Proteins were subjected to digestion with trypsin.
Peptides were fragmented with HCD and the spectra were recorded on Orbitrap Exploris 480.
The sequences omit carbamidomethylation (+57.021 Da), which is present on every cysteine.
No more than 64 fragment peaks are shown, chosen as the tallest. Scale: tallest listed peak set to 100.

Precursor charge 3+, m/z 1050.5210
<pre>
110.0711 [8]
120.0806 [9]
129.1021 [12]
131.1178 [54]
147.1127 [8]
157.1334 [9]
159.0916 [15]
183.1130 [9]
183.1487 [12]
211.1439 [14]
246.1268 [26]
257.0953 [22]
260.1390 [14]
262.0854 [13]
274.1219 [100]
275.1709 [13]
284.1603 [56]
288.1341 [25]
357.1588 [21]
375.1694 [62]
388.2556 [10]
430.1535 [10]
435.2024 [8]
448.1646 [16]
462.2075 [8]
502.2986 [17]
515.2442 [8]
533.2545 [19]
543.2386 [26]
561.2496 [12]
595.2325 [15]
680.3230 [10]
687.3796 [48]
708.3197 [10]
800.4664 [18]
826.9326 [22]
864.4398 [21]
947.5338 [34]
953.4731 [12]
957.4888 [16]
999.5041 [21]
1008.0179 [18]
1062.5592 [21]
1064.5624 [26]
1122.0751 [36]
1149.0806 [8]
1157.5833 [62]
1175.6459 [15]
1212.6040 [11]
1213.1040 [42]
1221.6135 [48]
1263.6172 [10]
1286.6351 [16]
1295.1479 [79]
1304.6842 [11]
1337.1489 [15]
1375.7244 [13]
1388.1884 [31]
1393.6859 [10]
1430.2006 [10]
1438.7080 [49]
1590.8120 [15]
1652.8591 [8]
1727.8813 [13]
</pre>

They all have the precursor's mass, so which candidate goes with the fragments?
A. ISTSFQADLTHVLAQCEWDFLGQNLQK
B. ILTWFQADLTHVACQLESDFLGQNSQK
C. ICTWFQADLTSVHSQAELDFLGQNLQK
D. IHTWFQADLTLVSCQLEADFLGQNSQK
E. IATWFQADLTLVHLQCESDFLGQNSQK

Result: C, ICTWFQADLTSVHSQAELDFLGQNLQK.

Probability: 99%
Peaks accounted for:
110.0711 → H immonium
120.0806 → F immonium
129.1021 → y1-H2O
147.1127 → y1
159.0916 → W immonium
246.1268 → a2
260.1390 → internal-TW-CO
262.0854 → internal-CT
274.1219 → b2
275.1709 → y2
288.1341 → internal-TW
357.1588 → b3-H2O
375.1694 → b3
388.2556 → y3
430.1535 → internal-CTW-H2O
435.2024 → internal-TWF
448.1646 → internal-CTW
502.2986 → y4
533.2545 → a4
543.2386 → b4-H2O
561.2496 → b4
595.2325 → internal-CTWF
680.3230 → a5
687.3796 → y6
708.3197 → b5
800.4664 → y7
864.4398 → y15(2+)
947.5338 → y8
957.4888 → y17(2+)
999.5041 → y18-NH3(2+)
1008.0179 → y18(2+)
1062.5592 → y9
1064.5624 → y19(2+)
1122.0751 → y20(2+)
1149.0806 → y21-NH3(2+)
1157.5833 → y21(2+)
1175.6459 → y10
1212.6040 → y22-H2O(2+)
1213.1040 → y22-NH3(2+)
1221.6135 → y22(2+)
1286.6351 → y23-NH3(2+)
1295.1479 → y23(2+)
1304.6842 → y11
1375.7244 → y12
1388.1884 → y24(2+)
1430.2006 → y25-NH3(2+)
1438.7080 → y25(2+)
1590.8120 → y14
1727.8813 → y15